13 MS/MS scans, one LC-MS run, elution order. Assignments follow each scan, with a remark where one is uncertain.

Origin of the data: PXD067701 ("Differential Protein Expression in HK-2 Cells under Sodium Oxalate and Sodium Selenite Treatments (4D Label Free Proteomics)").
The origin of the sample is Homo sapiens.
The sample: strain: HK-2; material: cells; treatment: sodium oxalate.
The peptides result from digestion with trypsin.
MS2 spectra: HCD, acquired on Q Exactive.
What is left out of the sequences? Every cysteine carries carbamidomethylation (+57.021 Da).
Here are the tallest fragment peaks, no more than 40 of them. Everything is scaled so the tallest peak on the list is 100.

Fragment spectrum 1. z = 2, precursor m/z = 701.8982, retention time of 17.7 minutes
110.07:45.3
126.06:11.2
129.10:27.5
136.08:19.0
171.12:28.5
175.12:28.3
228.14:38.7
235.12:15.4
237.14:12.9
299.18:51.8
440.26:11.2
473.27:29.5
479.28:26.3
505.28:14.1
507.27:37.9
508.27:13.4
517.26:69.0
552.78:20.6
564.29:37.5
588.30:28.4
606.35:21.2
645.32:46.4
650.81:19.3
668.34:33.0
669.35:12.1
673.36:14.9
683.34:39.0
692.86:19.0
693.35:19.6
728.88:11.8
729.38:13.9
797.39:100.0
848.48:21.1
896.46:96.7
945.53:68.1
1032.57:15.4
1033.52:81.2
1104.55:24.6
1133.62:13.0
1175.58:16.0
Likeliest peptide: AVVTSPPPTTAPHK [probable]
Molecular formula: C63H103N17O19
Matched intensity: 22%
Backbone bonds with an ion: 5 of 13
From protein: Alpha-adducin (ADD1, P35611)
Peptide ends: one end was not made by the enzyme
Peak assignments: 110.07 (immonium H), 129.10 (y1-H2O), 171.12 (b2), 440.26 (b5-H2O), 473.27 (y9(2+)), 508.27 (y10-NH3(2+)), 848.48 (y8), 945.53 (y9), 1032.57 (y10), 1133.62 (y11)

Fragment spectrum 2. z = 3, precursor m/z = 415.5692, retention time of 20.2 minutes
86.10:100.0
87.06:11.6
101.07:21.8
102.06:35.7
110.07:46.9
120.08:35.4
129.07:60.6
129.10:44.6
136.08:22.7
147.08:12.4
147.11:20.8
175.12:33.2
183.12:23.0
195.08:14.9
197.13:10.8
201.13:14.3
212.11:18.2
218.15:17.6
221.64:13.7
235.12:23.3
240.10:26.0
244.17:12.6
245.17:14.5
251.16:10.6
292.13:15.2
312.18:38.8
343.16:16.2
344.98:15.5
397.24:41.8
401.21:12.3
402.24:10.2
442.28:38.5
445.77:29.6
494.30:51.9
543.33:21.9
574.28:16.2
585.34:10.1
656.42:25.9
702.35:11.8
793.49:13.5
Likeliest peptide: EQPPHLTPGIR [secure]
Molecular formula: C55H89N17O16
Matched intensity: 52%
Backbone bonds with an ion: 7 of 10
From protein: Phosphoserine phosphatase (PSPH, P78330)
Peptide ends: one end was not made by the enzyme
Peak assignments: 86.10 (immonium L/I), 101.07 (immonium Q), 102.06 (a1), 110.07 (immonium H), 175.12 (y1), 221.64 (y4(2+)), 235.12 (int PH), 240.10 (b2-H2O), 397.24 (y7(2+)), 442.28 (y4), 445.77 (y8(2+)), 494.30 (y9(2+)), 543.33 (y5), 656.42 (y6), 793.49 (y7)

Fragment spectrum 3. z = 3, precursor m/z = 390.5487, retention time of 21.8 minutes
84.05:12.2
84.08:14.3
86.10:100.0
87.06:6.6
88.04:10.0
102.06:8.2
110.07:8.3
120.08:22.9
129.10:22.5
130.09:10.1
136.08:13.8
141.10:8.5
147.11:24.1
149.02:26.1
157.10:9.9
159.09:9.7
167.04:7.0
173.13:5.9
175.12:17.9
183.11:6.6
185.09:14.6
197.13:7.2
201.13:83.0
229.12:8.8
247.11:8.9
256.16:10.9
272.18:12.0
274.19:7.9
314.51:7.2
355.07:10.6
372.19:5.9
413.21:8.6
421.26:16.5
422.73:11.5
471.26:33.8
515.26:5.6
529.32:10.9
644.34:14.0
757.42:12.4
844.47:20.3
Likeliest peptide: DLPSLDEKPR [secure]
Molecular formula: C50H84N14O18
Matched intensity: 64%
Backbone bonds with an ion: 7 of 9
From protein: Heat shock protein 105 kDa (HSPH1, Q92598)
Peptide ends: one end was not made by the enzyme
Peak assignments: 84.05 (immonium E-H2O), 84.08 (immonium K-NH3), 86.10 (immonium L/I), 88.04 (a1), 102.06 (immonium E), 157.10 (int PS-CO), 175.12 (y1), 185.09 (int PS), 201.13 (a2), 229.12 (b2), 256.16 (y4-H2O(2+)), 272.18 (y2), 314.51 (y8(3+)), 413.21 (b4), 422.73 (y7(2+)), 471.26 (y8(2+)), 529.32 (y4), 644.34 (y5), 757.42 (y6), 844.47 (y7)

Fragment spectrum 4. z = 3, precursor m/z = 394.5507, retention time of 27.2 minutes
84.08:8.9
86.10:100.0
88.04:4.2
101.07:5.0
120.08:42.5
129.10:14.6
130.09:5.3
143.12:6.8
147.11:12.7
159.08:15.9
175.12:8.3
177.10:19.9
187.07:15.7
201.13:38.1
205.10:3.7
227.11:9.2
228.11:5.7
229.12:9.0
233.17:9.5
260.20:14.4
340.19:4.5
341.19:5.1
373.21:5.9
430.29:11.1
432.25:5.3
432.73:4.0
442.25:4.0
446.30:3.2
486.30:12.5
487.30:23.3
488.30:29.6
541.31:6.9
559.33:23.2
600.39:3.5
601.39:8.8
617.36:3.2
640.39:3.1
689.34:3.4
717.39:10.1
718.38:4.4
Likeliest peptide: GFLFSEKPEK [favoured]
Peak assignments: 84.08 (immonium K-NH3), 86.10 (immonium L/I), 120.08 (immonium F), 129.10 (y1-H2O), 130.09 (y1-NH3), 147.11 (y1), 177.10 (a2), 205.10 (b2), 373.21 (y3), 432.73 (y7(2+)), 717.39 (y6)

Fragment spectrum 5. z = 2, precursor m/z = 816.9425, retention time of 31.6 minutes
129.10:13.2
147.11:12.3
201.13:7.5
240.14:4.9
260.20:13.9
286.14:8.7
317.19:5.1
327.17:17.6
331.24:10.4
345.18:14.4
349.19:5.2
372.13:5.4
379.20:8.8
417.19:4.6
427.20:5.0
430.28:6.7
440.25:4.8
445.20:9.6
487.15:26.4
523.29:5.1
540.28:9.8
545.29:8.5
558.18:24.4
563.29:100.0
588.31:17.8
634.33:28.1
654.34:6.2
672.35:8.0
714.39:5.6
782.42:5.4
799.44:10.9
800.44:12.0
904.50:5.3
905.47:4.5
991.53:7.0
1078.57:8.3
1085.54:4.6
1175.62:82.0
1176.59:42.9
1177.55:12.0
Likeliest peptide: ISGSLPSSGSLQAVSSR [probable]
Molecular formula: C67H117N21O26
Matched intensity: 30%
Backbone bonds with an ion: 7 of 16
From protein: Rab11 family-interacting protein 5 (RAB11FIP5, Q9BXF6)
Peptide ends: one end was not made by the enzyme
Peak assignments: 201.13 (b2), 240.14 (b3-H2O), 317.19 (a4), 327.17 (b4-H2O), 345.18 (b4), 349.19 (y3), 440.25 (b5-H2O), 588.31 (y12(2+)), 904.50 (y9), 991.53 (y10), 1078.57 (y11), 1175.62 (y12)

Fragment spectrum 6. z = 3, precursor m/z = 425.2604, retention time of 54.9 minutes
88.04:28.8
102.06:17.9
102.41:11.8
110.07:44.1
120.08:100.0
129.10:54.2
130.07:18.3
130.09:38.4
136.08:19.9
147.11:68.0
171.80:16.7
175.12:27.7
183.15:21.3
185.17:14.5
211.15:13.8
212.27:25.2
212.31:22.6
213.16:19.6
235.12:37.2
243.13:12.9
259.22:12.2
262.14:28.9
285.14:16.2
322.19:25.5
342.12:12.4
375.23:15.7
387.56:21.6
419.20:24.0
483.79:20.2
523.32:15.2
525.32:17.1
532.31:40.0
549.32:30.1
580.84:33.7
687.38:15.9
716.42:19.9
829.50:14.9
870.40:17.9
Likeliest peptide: LPPHILEVIDK [secure]
Molecular formula: C60H100N14O16
Matched intensity: 48%
Backbone bonds with an ion: 8 of 10
From protein: Probable ATP-dependent RNA helicase DDX23 (DDX23, Q9BUQ8)
Peptide ends: one end was not made by the enzyme
Peak assignments: 88.04 (immonium D), 102.06 (immonium E), 110.07 (immonium H), 129.10 (y1-H2O), 130.09 (y1-NH3), 147.11 (y1), 183.15 (a2), 211.15 (b2), 262.14 (y2), 375.23 (y3), 387.56 (y10(3+)), 483.79 (y8(2+)), 532.31 (y9(2+)), 580.84 (y10(2+)), 716.42 (y6), 829.50 (y7)

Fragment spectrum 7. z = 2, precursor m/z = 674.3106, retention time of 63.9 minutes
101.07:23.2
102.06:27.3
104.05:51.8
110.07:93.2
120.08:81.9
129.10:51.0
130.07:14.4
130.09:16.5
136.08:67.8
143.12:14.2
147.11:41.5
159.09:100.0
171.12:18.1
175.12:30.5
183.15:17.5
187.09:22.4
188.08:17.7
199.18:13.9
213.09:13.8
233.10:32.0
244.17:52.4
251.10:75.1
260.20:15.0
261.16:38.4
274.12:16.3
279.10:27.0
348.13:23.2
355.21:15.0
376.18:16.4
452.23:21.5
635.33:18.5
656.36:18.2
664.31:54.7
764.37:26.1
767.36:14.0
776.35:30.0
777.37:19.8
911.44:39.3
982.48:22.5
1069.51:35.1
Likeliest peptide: DYSAFETDIMR [secure]
Molecular formula: C58H86N14O21S
Matched intensity: 40%
Backbone bonds with an ion: 6 of 10
From protein: Pre-mRNA-splicing factor SPF27 (BCAS2, O75934)
Peptide ends: one end was not made by the enzyme
Peak assignments: 102.06 (immonium E), 104.05 (immonium M), 120.08 (immonium F), 136.08 (immonium Y), 175.12 (y1), 251.10 (a2), 279.10 (b2), 348.13 (b3-H2O), 635.33 (y5), 764.37 (y6), 911.44 (y7), 982.48 (y8), 1069.51 (y9)

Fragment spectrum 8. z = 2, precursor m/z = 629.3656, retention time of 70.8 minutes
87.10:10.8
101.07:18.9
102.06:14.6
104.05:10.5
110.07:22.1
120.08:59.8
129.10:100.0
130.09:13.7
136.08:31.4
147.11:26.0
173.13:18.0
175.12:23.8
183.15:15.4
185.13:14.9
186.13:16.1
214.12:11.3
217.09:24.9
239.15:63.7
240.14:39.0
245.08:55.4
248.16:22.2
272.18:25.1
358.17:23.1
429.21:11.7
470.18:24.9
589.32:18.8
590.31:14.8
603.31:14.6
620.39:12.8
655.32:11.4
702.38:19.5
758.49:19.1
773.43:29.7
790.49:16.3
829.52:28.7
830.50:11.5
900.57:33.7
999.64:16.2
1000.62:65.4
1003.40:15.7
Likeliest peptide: DELAALQITGVK [uncertain]
Peak assignments: 101.07 (immonium Q), 129.10 (y1-H2O), 130.09 (y1-NH3), 147.11 (y1), 217.09 (a2), 245.08 (b2), 358.17 (b3), 829.52 (y8)

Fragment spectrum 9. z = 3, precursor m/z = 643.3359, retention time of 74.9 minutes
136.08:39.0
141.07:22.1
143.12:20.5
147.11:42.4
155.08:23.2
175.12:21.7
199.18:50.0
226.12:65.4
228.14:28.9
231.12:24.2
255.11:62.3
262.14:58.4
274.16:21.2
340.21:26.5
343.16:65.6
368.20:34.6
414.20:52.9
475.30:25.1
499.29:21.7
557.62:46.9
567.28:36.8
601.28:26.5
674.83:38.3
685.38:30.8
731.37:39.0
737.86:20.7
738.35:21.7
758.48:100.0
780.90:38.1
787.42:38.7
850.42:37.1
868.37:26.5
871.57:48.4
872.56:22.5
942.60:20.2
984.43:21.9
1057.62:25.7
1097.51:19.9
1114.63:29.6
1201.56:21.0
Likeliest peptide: (+43.01)-PNIVLFSGSSHQDLSQR [outside chance]
Peak assignments: 141.07 (b1), 175.12 (y1), 255.11 (b2), 368.20 (b3), 601.28 (y11(2+)), 674.83 (y12(2+)), 731.37 (y13(2+)), 780.90 (y14(2+)), 1097.51 (y10-NH3), 1201.56 (y11)

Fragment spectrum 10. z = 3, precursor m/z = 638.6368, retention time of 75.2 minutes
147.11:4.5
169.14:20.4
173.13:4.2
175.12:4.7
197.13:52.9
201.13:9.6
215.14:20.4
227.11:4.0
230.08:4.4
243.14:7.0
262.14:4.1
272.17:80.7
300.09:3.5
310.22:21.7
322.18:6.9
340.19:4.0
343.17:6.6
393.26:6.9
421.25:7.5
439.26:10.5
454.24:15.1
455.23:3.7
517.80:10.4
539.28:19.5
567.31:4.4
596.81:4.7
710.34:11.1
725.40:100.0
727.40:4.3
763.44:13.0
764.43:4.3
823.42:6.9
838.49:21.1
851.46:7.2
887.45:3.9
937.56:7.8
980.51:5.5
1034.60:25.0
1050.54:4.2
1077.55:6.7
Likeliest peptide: DDCAFLSAFGDVSKPER [uncertain]; or NLARQCSDSSAM(+15.99)ESLTK [outside chance]
Peak assignments (best match): 175.12 (y1), 596.81 (y11(2+)), 887.45 (y8)

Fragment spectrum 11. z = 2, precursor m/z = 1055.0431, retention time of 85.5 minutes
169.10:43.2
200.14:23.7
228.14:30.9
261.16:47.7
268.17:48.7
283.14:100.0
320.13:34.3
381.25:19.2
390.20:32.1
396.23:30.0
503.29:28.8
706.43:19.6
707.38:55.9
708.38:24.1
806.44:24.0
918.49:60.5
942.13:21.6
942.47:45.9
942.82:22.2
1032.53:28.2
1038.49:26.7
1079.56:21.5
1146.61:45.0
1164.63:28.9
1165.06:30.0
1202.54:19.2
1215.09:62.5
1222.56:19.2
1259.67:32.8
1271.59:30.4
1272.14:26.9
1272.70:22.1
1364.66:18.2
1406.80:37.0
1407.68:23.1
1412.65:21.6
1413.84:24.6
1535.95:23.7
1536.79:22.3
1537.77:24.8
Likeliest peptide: NIITEGNGTESLNSVITSMK picked at isotope +1 [outside chance]; or PYHKFM(+15.99)AFKSFADLPHR picked at isotope +1 [outside chance]; or NIITEGN(+0.98)GTESLNSVITSMK [outside chance]
Peak assignments (best match): 200.14 (a2), 228.14 (b2), 1079.56 (y10), 1412.65 (b14-H2O), 1537.77 (y15)

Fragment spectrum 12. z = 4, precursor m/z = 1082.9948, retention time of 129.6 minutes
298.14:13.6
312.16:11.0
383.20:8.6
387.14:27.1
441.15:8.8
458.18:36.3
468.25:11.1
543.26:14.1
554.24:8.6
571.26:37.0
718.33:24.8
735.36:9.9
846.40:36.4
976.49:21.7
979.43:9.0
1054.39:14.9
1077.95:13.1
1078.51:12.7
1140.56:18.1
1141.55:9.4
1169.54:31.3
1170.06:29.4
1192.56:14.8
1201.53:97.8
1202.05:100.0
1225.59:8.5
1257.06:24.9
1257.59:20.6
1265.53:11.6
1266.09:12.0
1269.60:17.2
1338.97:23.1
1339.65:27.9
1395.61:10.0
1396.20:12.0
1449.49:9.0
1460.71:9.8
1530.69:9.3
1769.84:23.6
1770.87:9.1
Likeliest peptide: not identified

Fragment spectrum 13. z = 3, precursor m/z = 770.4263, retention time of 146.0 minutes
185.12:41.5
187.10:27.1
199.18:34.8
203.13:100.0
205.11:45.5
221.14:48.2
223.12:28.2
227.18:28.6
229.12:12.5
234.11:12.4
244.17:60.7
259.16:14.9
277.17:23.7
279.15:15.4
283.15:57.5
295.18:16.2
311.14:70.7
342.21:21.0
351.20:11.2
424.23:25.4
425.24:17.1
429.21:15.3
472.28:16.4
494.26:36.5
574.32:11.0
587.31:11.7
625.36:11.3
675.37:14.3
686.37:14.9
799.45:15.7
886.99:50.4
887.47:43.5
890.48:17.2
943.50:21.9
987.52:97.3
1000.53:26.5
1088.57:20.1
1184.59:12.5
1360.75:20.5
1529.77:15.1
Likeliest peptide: YFILPDSLPLDTLLVDVEPK with a sodium ion in place of a proton (+21.982 Da); the site is not settled [uncertain]
Peak assignments: 244.17 (y2), 283.15 (a2), 311.14 (b2), 424.23 (b3), 472.28 (y4), 587.31 (y5), 686.37 (y6), 799.45 (y7), 886.99 (y16(2+)), 943.50 (y17(2+)), 1360.75 (y12)